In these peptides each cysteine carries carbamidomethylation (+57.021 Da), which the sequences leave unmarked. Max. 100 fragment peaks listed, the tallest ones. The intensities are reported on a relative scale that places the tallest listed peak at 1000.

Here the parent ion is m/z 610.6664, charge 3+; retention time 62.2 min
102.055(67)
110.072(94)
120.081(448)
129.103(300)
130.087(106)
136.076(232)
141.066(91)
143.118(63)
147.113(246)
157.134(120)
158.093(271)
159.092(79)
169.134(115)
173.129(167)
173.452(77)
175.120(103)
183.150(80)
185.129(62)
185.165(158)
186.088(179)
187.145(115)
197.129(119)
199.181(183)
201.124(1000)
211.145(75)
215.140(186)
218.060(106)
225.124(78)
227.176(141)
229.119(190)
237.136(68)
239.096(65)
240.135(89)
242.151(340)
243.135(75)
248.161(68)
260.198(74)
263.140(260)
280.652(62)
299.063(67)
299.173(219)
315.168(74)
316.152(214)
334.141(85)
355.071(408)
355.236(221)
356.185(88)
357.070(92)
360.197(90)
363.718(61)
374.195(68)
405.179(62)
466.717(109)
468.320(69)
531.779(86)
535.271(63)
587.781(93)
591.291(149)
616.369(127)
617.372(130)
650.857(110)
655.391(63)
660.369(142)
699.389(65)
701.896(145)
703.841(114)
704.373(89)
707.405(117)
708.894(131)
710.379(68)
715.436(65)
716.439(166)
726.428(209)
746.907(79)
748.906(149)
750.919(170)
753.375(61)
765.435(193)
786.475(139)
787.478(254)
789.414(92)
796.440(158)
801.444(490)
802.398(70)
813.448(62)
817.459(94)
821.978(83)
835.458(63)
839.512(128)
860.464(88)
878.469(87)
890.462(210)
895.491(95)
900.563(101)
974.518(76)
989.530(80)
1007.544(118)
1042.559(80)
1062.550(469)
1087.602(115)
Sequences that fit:
1. DITSLNVLEEKAEQIK (0.99)
Elemental formula: C79H136N20O29
Monoisotopic mass: 1828.9782 Da
Mass error: -0.5 ppm
Share of listed intensity explained: 23%
Measured neutral mass: 1828.977 Da
Annotated peaks: 102.055 [imm(E)], 129.103 [y1-18], 130.087 [y1-17], 147.113 [y1], 201.124 [a2], 229.119 [b2], 260.198 [y2], 315.168 [SLN internal], 650.857 [y11^2], 707.405 [y12^2], 716.439 [y6], 750.919 [y13^2], 801.444 [y14^2], 974.518 [y8], 1087.602 [y9]

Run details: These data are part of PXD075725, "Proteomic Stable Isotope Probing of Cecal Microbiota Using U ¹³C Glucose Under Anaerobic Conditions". The sample: organism: mouse cecal microbiota; treatment: 100% U-13C glucose labelling; medium: deoxygenated M9 medium with 0.3 g/L sodium thioglycolate; setting: anaerobic incubation. Protease used: trypsin. The spectra come from Orbitrap Fusion Lumos, and fragmentation was by HCD.